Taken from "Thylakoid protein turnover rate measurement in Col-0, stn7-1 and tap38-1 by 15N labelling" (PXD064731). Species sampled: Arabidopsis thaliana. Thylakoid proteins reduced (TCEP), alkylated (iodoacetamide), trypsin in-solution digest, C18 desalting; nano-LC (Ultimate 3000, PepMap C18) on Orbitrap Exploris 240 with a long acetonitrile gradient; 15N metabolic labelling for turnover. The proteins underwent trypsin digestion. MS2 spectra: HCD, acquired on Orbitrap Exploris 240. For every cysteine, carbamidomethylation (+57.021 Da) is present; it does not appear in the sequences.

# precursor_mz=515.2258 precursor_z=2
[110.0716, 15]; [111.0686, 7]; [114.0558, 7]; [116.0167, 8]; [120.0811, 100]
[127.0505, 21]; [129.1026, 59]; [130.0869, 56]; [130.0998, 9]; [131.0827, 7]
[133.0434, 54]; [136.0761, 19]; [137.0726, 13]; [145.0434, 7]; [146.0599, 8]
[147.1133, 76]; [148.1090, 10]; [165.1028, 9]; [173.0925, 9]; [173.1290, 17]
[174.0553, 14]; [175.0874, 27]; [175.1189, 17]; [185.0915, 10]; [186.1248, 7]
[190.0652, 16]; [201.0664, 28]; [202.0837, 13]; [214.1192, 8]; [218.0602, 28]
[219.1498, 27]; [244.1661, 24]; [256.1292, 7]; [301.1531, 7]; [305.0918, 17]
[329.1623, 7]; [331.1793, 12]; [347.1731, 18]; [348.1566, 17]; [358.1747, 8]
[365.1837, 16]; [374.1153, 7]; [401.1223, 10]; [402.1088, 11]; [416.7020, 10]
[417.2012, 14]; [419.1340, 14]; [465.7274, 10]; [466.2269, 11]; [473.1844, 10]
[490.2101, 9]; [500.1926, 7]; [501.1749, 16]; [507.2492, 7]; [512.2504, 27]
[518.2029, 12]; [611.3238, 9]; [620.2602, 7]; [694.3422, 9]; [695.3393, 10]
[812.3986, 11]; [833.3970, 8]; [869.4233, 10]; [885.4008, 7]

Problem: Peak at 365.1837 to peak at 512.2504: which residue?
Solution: The two peaks differ by 147.0667; this matches phenylalanine (F), residue mass 147.0684.

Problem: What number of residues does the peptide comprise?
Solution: A total of 8 residues.

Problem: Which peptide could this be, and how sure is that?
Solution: CGSNVFW[Dioxidation]K (highly likely, 90%)

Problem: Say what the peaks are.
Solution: 120.0811 = immonium F; 129.1026 = y1-H2O; 130.0869 = y1-NH3; 133.0434 = a1; 147.1133 = y1; 186.1248 = int(NV-CO); 190.0652 = a2; 202.0837 = int(SN); 214.1192 = int(NV); 218.0602 = b2; 301.1531 = int(SNV); 305.0918 = b3; 347.1731 = y2-H2O; 348.1566 = y2-NH3; 358.1747 = int(GSNV); 365.1837 = y2; 401.1223 = b4-H2O; 402.1088 = b4-NH3; 419.1340 = b4; 490.2101 = a5; 500.1926 = b5-H2O; 501.1749 = b5-NH3; 512.2504 = y3; 518.2029 = b5; 611.3238 = y4; 812.3986 = y6; 869.4233 = y7